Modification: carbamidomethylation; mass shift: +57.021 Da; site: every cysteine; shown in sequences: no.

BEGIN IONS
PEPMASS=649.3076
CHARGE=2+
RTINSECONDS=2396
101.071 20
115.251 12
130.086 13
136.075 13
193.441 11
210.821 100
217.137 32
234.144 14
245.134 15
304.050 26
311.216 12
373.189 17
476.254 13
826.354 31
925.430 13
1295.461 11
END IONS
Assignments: 101.071: imm Q, 130.086: y1-NH3, 217.137: a2, 234.144: y2, 245.134: b2, 373.189: b3, 826.354: y7, 925.430: y8
Call: MLQVSQDFDSK, highly likely
Chemical formula: C55H88N14O20S | Calculated monoisotopic mass: 1296.6020 Da | Precursor error: -1.0 ppm | Explained intensity: 44% | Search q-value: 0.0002 | Protein: Eukaryotic initiation factor-5, putative (TGME49_244650, A0A125YV35) | Location: 289-299 | Organism: Toxoplasma gondii | Neutral mass: 1296.601 Da | Residues whose order the peaks leave open: M1-L2, S5-D9, S10-K11

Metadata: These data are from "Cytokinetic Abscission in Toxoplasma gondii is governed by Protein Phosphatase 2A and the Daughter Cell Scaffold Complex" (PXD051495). The sample analysed here came from Toxoplasma gondii. Parasite lysates immunoprecipitated with anti-Ty or anti-myc on protein A beads; iST kit (IP) or urea/trypsin in-solution digestion (input); nanoLC C18 90 min gradient, Q Exactive HF, data-dependent HCD. The digest was prepared with trypsin. Source instrument: Q Exactive HF.